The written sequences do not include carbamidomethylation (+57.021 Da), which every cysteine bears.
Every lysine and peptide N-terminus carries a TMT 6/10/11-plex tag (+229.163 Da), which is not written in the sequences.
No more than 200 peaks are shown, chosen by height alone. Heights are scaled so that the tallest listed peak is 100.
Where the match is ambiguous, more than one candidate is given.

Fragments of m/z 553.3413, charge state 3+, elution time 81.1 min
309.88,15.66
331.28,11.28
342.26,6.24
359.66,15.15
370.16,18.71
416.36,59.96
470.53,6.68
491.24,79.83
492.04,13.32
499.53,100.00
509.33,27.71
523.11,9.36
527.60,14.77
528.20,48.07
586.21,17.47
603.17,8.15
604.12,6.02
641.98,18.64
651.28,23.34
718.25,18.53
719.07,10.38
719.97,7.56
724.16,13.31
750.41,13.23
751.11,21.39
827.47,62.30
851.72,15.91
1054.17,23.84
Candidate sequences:
  ELELIIGGLDK (0.99)
PTMs: only the fixed ones
Elemental formula: C70[13C]8H134N14[15N]2O22
Bonds covered: 6 of 10
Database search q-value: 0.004
Protein: E3 ubiquitin-protein ligase SMURF1 (SMURF1, Q9HCE7)
Organism: Homo sapiens
Observed mass: 1657.002 Da
Order taken from the database: E1-I5
Ion assignments: 331.28 y4^2 or a1, 359.66 y5^2, 416.36 y6^2, 470.53 b6^2, 491.24 y2, 492.04 y2 13C, 499.53 b7^2, 528.20 b8^2, 586.21 y3-H2O, 641.98 b10^2, 718.25 y5, 719.07 y5 13C, 827.47 b5

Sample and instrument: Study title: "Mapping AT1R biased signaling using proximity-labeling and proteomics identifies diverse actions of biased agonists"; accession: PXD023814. Source species: Homo sapiens. Sample details: material: cells (streptavidin-enriched proximity-labeled proteins); genotype: doxycycline-inducible AT1R-APEX overexpression; extract: biotin-streptavidin enrichment; method: TMT multiplexed labeling, Orbitrap. Proteins were cut into peptides with trypsin. Ions fragmented via CID. Fragments were measured at unit resolution, so match them within 0.5 m/z.